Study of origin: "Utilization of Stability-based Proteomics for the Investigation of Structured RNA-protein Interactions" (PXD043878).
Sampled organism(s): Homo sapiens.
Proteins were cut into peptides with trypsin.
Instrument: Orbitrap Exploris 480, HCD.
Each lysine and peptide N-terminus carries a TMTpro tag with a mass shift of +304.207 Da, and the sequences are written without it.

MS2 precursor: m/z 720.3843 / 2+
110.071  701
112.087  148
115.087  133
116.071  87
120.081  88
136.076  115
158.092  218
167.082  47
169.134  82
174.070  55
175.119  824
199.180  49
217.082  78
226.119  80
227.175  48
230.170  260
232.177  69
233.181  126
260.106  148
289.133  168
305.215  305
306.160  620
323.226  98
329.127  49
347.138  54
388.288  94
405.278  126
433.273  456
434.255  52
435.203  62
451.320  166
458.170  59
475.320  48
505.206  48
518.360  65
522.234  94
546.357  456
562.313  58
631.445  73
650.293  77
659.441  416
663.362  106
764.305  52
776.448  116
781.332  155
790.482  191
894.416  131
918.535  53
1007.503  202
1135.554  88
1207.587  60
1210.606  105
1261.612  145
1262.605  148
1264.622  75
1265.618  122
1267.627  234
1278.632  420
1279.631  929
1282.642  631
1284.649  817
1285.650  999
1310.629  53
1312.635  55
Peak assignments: 175.119 [y1] | 306.160 [y2] | 435.203 [y3] | 522.234 [y4] | 650.293 [y5] | 781.332 [y6] | 894.416 [y7] | 1007.503 [y8] | 433.273 [b1] | 546.357 [b2] | 659.441 [b3] | 790.482 [b4] | 918.535 [b5] | 158.092 [y1-NH3] | 289.133 [y2-NH3] | 505.206 [y4-NH3] | 764.305 [y6-NH3] | 405.278 [a1] | 518.360 [a2] | 631.445 [a3] | 329.127 [MQS-H2O internal] | 347.138 [MQS internal] | 112.087 [imm(R-NH3)] | 305.215 [tag ion]
Candidate sequences: {"QLIMQSEMR": "99%"}
PTMs: only the fixed ones
Calculated monoisotopic mass: 1438.7597 Da
Mass error: -3.9 ppm
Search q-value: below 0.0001
Precursor neutral mass: 1438.754 Da